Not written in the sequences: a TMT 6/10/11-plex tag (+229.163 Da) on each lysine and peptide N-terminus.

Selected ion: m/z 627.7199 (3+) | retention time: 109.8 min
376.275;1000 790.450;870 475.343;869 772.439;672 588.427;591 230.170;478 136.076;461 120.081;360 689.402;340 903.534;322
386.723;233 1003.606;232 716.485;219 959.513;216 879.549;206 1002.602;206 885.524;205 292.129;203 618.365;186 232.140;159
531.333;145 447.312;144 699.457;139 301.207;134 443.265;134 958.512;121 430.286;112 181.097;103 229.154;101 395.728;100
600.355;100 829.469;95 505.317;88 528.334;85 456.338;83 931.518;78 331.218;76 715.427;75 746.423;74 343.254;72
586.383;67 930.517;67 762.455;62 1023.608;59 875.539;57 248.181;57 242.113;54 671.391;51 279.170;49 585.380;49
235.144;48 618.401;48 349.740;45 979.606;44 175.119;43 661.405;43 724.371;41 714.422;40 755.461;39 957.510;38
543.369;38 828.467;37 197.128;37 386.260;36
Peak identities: 376.275 -> y1 +K, 475.343 -> y2 +V, 588.427 -> y3 +L, 716.485 -> y4 +Q, 879.549 -> y5 +Y, 331.218 -> b1 +T, 430.286 -> b2 +V, 531.333 -> b3 +T, 618.365 -> b4 +S, 689.402 -> b5 +A, 790.450 -> b6 +T, 903.534 -> b7 +I, 1002.602 -> b8 +V, 699.457 -> y4-NH3, 600.355 -> b4-H2O, 671.391 -> b5-H2O, 772.439 -> b6-H2O, 885.524 -> b7-H2O, 661.405 -> a5, 762.455 -> a6, 875.539 -> a7, 292.129 -> int(YQ), 136.076 -> immonium Y, 230.170 -> intact tag, 1003.606 -> b8 13C
Assignment: TVTSATIVYQLVK
Probability correct: 0.99
Formula: C81[13C]8H151N17[15N]2O24 | Precursor error: -0.5 ppm | Cleavages seen: 12 of 12 | Protein match: Regulator of nonsense transcripts 1 homolog (Upf1, Q9VYS3) | Taxon: Drosophila melanogaster | Residues whose order the peaks leave open: none

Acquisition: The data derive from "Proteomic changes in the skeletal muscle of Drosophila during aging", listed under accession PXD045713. The analysed material came from Drosophila melanogaster. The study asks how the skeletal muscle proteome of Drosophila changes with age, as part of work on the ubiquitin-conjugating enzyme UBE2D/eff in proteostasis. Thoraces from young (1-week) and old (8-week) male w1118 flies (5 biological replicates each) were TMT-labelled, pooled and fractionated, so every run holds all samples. Experimental condition: run type: fraction series; strain: w1118; material: thorax (skeletal muscle), male; mixed conditions: age 1 week and 8 weeks; fraction: 9. The peptides result from digestion with trypsin. The mass spectrometer used was Orbitrap Fusion, with HCD as the fragmentation method.